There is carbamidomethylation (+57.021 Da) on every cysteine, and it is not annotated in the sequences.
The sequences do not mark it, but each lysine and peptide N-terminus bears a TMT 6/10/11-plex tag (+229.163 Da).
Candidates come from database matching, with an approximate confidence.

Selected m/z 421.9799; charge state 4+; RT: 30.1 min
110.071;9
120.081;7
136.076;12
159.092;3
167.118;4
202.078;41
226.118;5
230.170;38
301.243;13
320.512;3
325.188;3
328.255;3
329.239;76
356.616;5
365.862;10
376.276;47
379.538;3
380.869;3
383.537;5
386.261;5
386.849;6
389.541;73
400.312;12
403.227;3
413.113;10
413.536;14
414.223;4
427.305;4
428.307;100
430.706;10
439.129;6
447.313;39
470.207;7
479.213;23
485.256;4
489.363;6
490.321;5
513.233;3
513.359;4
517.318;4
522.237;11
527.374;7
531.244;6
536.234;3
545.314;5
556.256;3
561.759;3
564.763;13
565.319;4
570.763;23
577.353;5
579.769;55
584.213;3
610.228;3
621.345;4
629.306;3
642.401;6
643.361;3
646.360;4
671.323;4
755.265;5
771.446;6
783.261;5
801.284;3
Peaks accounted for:
ion	m/z
y1	376.276
y2	447.313
y5 2+	430.706
y7 2+	531.244
y8 2+	579.769
y9 2+	629.306
b1	329.239
b2	428.307
b3	527.374
y6-NH3 2+	479.213
y7-H2O 2+	522.237
y8-H2O 2+	570.763
a1	301.243
a2	400.312
imm Y	136.076
tag ion	230.170
Top candidate: VVVPSNPYDAK plus a calcium ion in place of two protons (+37.947 Da), site not determined (fairly high)
Precursor neutral mass: 1683.890 Da

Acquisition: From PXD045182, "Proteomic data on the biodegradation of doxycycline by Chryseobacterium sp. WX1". Sample: Chryseobacterium sp. P567. Sample conditions: strain: WX1; material: cells; time: 24 h; medium: doxycycline degradation medium. Enzyme: trypsin. Fragment spectra were generated by HCD and measured on Orbitrap Exploris 480.